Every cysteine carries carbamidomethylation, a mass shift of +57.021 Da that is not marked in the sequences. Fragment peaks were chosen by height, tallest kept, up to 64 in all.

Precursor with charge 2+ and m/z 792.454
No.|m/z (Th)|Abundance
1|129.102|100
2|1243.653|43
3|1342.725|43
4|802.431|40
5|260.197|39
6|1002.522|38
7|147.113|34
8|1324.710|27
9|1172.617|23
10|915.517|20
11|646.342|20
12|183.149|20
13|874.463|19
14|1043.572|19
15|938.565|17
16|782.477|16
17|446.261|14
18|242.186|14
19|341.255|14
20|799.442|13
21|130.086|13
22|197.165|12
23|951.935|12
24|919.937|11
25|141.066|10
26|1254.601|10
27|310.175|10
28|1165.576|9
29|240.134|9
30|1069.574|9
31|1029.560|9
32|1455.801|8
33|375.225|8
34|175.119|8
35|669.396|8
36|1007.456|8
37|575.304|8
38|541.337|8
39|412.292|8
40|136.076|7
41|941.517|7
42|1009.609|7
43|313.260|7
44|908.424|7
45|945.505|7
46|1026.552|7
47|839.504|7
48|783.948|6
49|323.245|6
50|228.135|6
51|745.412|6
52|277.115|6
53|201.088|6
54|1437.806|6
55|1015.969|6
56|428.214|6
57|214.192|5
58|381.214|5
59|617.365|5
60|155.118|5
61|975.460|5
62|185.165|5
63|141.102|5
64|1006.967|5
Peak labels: y1 +K (147.113); y2 +I (260.197); y3 +D (375.225); y4 +A (446.261); y5 +E (575.304); y6 +A (646.342); y7 +V (745.412); y8 +G (802.431); y9 +L (915.517); y10 +Q (1043.572); y11 +E (1172.617); y12 +A (1243.653); y13 +V (1342.725); y14 +I (1455.801); b2 +KI (242.186); b3 +V (341.255); b4 +A (412.292); b5 +E (541.337); b6 +Q (669.396); b7 +L (782.477); b8 +G (839.504); b9 +V (938.565); b10 +A (1009.609); b13 +EAD (1324.710); b14 +I (1437.806); y1-H2O (129.102); y1-NH3 (130.086); y10-NH3 (1026.552); b3-H2O (323.245); a2 (214.192); a3 (313.260); precursor-NH3++ (783.948); int. AE (201.088); int. GVA (228.135); int. VAEQ (428.214)
Peptide: KIVAEQLGVAEADIK
Conf.: very strong
Other possibilities: none in contention
Mods: none; Elemental formula: C70H122N18O23; Theoretical neutral mass: 1582.8930 Da; Intensity explained: 69%; Backbone bonds with an ion: 14 of 14; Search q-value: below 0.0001; Organism: Cupriavidus necator; Measured neutral mass: 1582.893 Da; Order not shown by the fragments: none

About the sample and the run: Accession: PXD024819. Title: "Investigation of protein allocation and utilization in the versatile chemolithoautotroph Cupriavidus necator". Sampled organism(s): Cupriavidus necator H16. Conditions of this sample: strain: H16 (DSM 428); genome: GCA_000009285.2; material: whole cells; setting: chemostat steady state; medium: minimal medium, ammonium limitation (fructose carbon source); dilution rate: 0.25 per hour. Proteins were cut into peptides with trypsin. The measurements used Q Exactive HF as the mass spectrometer and HCD for fragmentation.